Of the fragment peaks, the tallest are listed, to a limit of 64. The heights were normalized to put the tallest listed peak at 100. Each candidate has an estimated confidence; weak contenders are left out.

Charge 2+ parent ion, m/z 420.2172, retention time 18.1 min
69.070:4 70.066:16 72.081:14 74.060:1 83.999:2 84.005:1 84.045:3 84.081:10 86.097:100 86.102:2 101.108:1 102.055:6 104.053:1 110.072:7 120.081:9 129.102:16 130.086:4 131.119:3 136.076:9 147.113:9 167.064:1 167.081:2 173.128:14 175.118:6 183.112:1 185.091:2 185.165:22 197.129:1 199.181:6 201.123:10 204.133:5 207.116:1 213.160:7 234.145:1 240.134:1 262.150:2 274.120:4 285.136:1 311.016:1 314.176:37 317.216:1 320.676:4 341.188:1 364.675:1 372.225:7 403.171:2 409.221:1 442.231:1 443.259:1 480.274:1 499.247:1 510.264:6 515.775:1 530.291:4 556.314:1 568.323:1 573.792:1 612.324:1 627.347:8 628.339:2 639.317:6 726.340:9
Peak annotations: y1 +R (175.12); y2 +S (262.15); y3 +F (409.22); y4 +T (510.26); y5 +E (639.32); y6 +S (726.34); b2 +IS (201.12); b2-H2O (183.11); a2 (173.13); immonium T (74.06); immonium E-H2O (84.05); immonium L/I (86.10); immonium E (102.06); immonium F (120.08)
Sequences that fit: {"ISETFSR": "almost certain, 99%"}
Elemental formula: C36H58N10O13 | Explained intensity: 43% | Bond coverage: 6 of 6 | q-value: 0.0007 | Stretches of unproven order: none

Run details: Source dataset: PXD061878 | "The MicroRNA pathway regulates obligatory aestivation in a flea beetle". The specimen is from Psylliodes chrysocephalus. Experimental condition: material: whole body, adult females (pool of 4). Digestion: trypsin. Instrument: Q Exactive, HCD.